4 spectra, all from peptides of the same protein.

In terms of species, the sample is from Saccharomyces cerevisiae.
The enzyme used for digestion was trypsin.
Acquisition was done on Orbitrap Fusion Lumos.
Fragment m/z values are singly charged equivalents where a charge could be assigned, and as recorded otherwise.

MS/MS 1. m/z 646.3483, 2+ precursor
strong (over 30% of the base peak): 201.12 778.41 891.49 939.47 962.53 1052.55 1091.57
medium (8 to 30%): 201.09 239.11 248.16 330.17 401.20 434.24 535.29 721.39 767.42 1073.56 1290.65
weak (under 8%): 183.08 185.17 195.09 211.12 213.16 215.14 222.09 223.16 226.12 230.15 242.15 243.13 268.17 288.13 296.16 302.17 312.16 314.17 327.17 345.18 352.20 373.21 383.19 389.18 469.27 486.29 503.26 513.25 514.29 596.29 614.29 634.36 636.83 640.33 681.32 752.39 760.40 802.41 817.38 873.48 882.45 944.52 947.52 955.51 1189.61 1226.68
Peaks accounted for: 248.16 [y2 +TK], 434.24 [y3 +W], 535.29 [y4 +T], 634.36 [y5 +V], 721.39 [y6 +S], 778.41 [y7 +G], 891.49 [y8 +I], 962.53 [y9 +A], 1091.57 [y10 +E], 201.12 [b2 +SL], 330.17 [b3 +E], 401.20 [b4 +A], 514.29 [b5 +I], 230.15 [y2-H2O], 760.40 [y7-H2O], 873.48 [y8-H2O], 944.52 [y9-H2O], 1073.56 [y10-H2O], 312.16 [b3-H2O], 383.19 [b4-H2O], 640.33 [b7-H2O], 302.17 [a3], 373.21 [a4], 486.29 [a5], 183.08 [EA-H2O internal], 201.09 [EA internal], 215.14 [LE-CO internal], 242.15 [AIG internal], 243.13 [LE internal], 288.13 [TW internal], 296.16 [LEA-H2O internal], 314.17 [LEA internal], 345.18 [GSVT internal], 389.18 [TWT internal]
ID: SLEAIGSVTWTK (confidence 0.99)

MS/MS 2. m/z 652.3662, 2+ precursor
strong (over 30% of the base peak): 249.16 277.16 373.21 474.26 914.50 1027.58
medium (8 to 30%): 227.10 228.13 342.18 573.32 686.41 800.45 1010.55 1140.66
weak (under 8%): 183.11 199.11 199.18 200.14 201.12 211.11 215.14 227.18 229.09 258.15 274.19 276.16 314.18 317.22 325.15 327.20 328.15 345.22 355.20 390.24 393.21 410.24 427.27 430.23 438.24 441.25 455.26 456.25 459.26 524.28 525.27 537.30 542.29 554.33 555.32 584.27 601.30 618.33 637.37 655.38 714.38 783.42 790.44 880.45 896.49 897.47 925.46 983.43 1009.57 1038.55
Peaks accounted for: 276.16 [y2 +EK], 373.21 [y3 +P], 474.26 [y4 +T], 573.32 [y5 +V], 686.41 [y6 +I], 800.45 [y7 +N], 914.50 [y8 +N], 1027.58 [y9 +L], 1140.66 [y10 +L], 277.16 [b2 +YL], 390.24 [b3 +L], 618.33 [b5 +NN], 258.15 [y2-H2O], 355.20 [y3-H2O], 456.25 [y4-H2O], 555.32 [y5-H2O], 783.42 [y7-NH3], 896.49 [y8-H2O], 897.47 [y8-NH3], 1009.57 [y9-H2O], 601.30 [b5-NH3], 714.38 [b6-NH3], 249.16 [a2], 183.11 [VT-H2O internal], 199.11 [TP internal], 199.18 [LL-CO internal], 200.14 [LN-CO internal], 201.12 [VT internal], 227.10 [PE internal], 227.18 [LL internal], 228.13 [LN internal], 229.09 [NN internal], 327.20 [NIV internal], 328.15 [TPE internal], 342.18 [LNN internal], 441.25 [NNIV internal], 455.26 [LLNN internal]
ID: YLLNNIVTPEK (confidence 0.99)

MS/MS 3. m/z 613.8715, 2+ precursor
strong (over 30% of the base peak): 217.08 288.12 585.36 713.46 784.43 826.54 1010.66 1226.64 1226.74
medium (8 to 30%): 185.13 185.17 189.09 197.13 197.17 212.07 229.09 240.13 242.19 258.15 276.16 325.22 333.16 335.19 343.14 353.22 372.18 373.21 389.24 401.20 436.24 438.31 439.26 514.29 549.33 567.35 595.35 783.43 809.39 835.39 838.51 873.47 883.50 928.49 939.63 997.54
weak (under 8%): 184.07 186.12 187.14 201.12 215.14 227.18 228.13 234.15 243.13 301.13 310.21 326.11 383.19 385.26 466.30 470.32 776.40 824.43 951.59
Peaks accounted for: 276.16 [y2 +EK], 389.24 [y3 +I], 585.36 [y5 +PV], 713.46 [y6 +K], 826.54 [y7 +L], 939.63 [y8 +I], 470.32 [y8²⁺], 1010.66 [y9 +A], 217.08 [b2 +SE], 288.12 [b3 +A], 401.20 [b4 +I], 514.29 [b5 +L], 838.51 [b8 +KPV], 951.59 [b9 +I], 258.15 [y2-H2O], 567.35 [y5-H2O], 383.19 [b4-H2O], 189.09 [a2], 373.21 [a4], 1226.74 [precursor], 185.13 [AI internal], 197.13 [PV internal], 215.14 [IE-CO internal], 227.18 [IL internal], 242.19 [LK internal], 243.13 [IE internal], 310.21 [PVI internal], 325.22 [KPV internal], 438.31 [LKPV internal], 439.26 [PVIE internal]
ID: SEAILKPVIEK (confidence 0.99)

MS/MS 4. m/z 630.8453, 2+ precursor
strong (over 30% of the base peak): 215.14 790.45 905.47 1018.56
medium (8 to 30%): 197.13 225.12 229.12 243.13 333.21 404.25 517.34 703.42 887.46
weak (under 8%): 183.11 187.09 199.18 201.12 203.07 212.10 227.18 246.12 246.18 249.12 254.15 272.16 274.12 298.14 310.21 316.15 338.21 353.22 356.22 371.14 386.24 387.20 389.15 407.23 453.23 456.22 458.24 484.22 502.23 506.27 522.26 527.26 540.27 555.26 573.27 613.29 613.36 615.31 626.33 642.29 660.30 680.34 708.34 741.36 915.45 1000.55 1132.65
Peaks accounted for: 246.18 [y2 +VK], 333.21 [y3 +S], 404.25 [y4 +A], 517.34 [y5 +I], 703.42 [y6 +W], 790.45 [y7 +S], 905.47 [y8 +D], 1018.56 [y9 +I], 243.13 [b2 +EL], 356.22 [b3 +I], 386.24 [y4-H2O], 887.46 [y8-H2O], 1000.55 [y9-H2O], 225.12 [b2-H2O], 338.21 [b3-H2O], 540.27 [b5-H2O], 215.14 [a2], 199.18 [LI-CO internal], 201.12 [ID-CO internal], 203.07 [DS internal], 227.18 [LI internal], 229.12 [ID internal], 246.12 [SW-CO internal], 254.15 [IAS-H2O internal], 272.16 [IAS internal], 274.12 [SW internal], 298.14 [IDS-H2O internal], 316.15 [IDS internal], 371.14 [DSW-H2O internal], 387.20 [SWI internal], 389.15 [DSW internal], 458.24 [SWIA internal], 502.23 [IDSW internal]
ID: ELIDSWIASVK (confidence 0.99)

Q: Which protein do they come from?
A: Midasin (MDN1, Q12019).